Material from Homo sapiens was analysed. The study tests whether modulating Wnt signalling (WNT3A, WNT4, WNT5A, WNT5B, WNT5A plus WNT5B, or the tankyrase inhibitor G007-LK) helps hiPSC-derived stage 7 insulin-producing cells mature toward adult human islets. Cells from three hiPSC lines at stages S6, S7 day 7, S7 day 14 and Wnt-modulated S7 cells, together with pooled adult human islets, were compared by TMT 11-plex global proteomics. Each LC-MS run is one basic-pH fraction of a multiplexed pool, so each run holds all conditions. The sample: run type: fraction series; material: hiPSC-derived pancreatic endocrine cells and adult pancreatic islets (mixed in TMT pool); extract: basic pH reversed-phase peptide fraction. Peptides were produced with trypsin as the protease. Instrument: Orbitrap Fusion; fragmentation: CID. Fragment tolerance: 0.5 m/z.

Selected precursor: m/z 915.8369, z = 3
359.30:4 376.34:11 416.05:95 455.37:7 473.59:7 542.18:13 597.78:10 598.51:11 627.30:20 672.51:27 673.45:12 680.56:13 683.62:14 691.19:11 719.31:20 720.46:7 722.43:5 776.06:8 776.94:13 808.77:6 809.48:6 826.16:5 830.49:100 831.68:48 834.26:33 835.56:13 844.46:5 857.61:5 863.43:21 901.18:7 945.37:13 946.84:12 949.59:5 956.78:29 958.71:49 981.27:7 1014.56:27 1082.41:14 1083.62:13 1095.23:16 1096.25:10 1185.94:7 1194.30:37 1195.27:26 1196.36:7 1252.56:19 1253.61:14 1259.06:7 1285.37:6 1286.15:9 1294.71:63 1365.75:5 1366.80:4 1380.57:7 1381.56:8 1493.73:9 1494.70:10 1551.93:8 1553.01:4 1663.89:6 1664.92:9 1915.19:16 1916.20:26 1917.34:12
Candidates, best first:
* (+229.16)-ESGTDDFNVWIGLHDPK(+229.16)K(+229.16) (confidence 0.99)
Modifications: a TMT 6/10/11-plex tag on the N-terminus, a TMT 6/10/11-plex tag on K17 and a TMT 6/10/11-plex tag on K18 | Formula: C116[13C]12H196N27[15N]3O36 | Intensity explained: 61% | Bond coverage: 11 of 17 | Protein match: Lithostathine-1-alpha (REG1A, P05451) | Species: Homo sapiens
Peak annotations:
359.30 4 unknown
376.34 11 unknown
416.05 95 y3++
455.37 7 unknown
473.59 7 unknown
542.18 13 unknown
597.78 10 b9++
598.51 11 y6++
627.30 20 unknown
672.51 27 unknown
673.45 12 unknown
680.56 13 unknown
683.62 14 y8++
691.19 11 b10++ or a5+
719.31 20 b5+
720.46 7 b5+ M+1
722.43 5 unknown
776.06 8 unknown
776.94 13 y9++
808.77 6 unknown
809.48 6 unknown
826.16 5 y10++
830.49 100 y3+
831.68 48 y3+ M+1
834.26 33 b6+
835.56 13 unknown
844.46 5 unknown
857.61 5 unknown
863.43 21 unknown
901.18 7 b14++
945.37 13 y4+
946.84 12 unknown
949.59 5 unknown
956.78 29 y12++
958.71 49 b15++
981.27 7 b7+
1014.56 27 y13++
1082.41 14 y5+
1083.62 13 unknown
1095.23 16 b8+
1096.25 10 b8+ M+1
1185.94 7 unknown
1194.30 37 b9+ or y17++
1195.27 26 unknown
1196.36 7 unknown
1252.56 19 y7+
1253.61 14 y7+ M+1
1259.06 7 unknown
1285.37 6 unknown
1286.15 9 unknown
1294.71 63 unknown
1365.75 5 y8+
1366.80 4 y8+ M+1
1380.57 7 b10+
1381.56 8 unknown
1493.73 9 b11+
1494.70 10 b11+ M+1
1551.93 8 y9+
1553.01 4 y9+ M+1
1663.89 6 unknown
1664.92 9 unknown
1915.19 16 unknown
1916.20 26 unknown
1917.34 12 unknown